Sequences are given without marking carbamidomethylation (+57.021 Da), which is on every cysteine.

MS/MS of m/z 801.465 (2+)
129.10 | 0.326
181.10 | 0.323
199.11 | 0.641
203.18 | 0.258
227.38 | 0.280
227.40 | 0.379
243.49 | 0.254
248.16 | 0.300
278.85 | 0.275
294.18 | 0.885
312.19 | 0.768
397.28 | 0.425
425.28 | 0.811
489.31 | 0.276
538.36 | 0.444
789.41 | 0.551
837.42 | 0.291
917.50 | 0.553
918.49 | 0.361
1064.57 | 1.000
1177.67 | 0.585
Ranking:
1) PTLLLFKNGEVAATK: 99%
Monoisotopic mass: 1600.9188 Da; Share of listed intensity explained: 76%; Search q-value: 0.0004; Neutral mass: 1600.915 Da
Annotation: 129.10 (y1-H2O), 181.10 (b2-H2O), 199.11 (b2), 248.16 (y2), 294.18 (b3-H2O), 312.19 (b3), 397.28 (a4), 425.28 (b4), 538.36 (b5), 789.41 (y8), 917.50 (y9), 1064.57 (y10), 1177.67 (y11)

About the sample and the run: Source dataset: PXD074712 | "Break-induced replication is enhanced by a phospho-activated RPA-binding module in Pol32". The study covers Escherichia coli and Saccharomyces cerevisiae. Recorded for this sample: material: recombinant Trx-Pol32 RBM (aa 248-264) fusion protein expressed in E. coli; treatment: in vitro kinase reaction with TAP-tagged Cka2. Proteins were cut into peptides with trypsin. The instrument was Orbitrap Exploris 480, and the fragmentation method was HCD.